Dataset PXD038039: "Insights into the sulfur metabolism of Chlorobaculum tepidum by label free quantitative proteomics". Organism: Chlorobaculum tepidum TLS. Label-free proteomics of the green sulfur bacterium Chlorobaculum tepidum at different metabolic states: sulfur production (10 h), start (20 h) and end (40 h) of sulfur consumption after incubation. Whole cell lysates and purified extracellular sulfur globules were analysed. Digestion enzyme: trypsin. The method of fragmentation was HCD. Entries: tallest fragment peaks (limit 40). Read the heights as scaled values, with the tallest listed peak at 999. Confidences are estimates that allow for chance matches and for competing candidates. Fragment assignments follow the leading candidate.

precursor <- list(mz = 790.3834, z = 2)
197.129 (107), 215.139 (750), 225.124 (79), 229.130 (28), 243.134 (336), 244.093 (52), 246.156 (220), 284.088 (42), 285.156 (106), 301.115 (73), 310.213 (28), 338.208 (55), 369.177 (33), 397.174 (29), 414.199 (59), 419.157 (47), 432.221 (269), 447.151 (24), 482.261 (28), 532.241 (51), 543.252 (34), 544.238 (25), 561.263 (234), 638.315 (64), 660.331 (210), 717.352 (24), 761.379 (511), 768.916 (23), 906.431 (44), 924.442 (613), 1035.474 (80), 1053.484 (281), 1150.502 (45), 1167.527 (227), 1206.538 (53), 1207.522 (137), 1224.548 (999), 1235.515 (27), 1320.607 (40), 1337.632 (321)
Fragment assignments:
ion	m/z
y2	246.156
y4	432.221
y5	561.263
y6	660.331
y7	761.379
y8	924.442
y9	1053.484
y10	1167.527
y11	1224.548
y12	1337.632
b2	243.134
y2-NH3	229.130
y5-H2O	543.252
y5-NH3	544.238
y8-H2O	906.431
y9-H2O	1035.474
y10-NH3	1150.502
y11-H2O	1206.538
y11-NH3	1207.522
y12-NH3	1320.607
y13-NH3^2	717.352
b2-H2O	225.124
b3-H2O	338.208
b6-H2O	638.315
a2	215.139
internal NE	244.093
internal IGN	285.156
internal GNE	301.115
internal IGNE	414.199
Shortlist:
1) EIIGNEYTVEGEAR [0.99]
Mods: none
Monoisotopic mass: 1578.7526 Da
Error: -0.2 ppm
Share of listed intensity explained: 93%
Cleavages seen: 10 of 13
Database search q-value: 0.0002
Species: Chlorobaculum tepidum
Observed mass: 1578.752 Da
Residues whose order the peaks leave open: E1-I2, G11-E12, A13-R14